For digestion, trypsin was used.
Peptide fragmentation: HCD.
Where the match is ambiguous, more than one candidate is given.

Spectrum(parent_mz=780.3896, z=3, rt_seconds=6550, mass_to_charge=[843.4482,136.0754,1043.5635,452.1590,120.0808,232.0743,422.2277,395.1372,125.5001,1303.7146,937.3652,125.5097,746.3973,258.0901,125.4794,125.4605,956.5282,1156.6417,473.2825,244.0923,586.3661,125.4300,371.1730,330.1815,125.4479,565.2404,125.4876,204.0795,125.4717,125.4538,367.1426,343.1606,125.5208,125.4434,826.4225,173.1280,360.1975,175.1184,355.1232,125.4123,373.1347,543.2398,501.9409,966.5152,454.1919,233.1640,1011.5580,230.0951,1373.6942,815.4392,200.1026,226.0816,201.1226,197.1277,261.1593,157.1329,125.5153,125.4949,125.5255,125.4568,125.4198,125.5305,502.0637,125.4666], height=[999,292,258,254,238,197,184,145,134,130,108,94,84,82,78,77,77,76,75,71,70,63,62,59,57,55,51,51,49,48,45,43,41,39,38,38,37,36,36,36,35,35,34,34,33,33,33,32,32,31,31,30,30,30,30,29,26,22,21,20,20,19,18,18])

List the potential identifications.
{"[+43.0058]-GMYGIENEVFLSLPC[+57.0215]ILNAR": 0.99}

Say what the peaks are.
- 843.4482: y7
- 136.0754: Imm-Y
- 1043.5635: y9
- 452.1590: b4
- 120.0808: Imm-F
- 232.0743: b2
- 422.2277: y7(2+)
- 395.1372: b3
- 1303.7146: y11
- 937.3652: b8
- 746.3973: y6
- 258.0901: int. PC[+57.0215]
- 956.5282: y8
- 1156.6417: y10
- 473.2825: y4
- 244.0923: int. EN
- 586.3661: y5
- 371.1730: int. LPC[+57.0215]
- 565.2404: b5
- 204.0795: a2
- 367.1426: a3
- 343.1606: int. NEV
- 826.4225: y7-NH3
- 173.1280: int. LS-CO
- 360.1975: y3
- 175.1184: y1
- 355.1232: int. ENE-H2O
- 373.1347: int. ENE
- 233.1640: int. FL-CO
- 230.0951: int. PC[+57.0215]-CO
- 226.0816: int. EN-H2O
- 201.1226: int. LS
- 261.1593: int. FL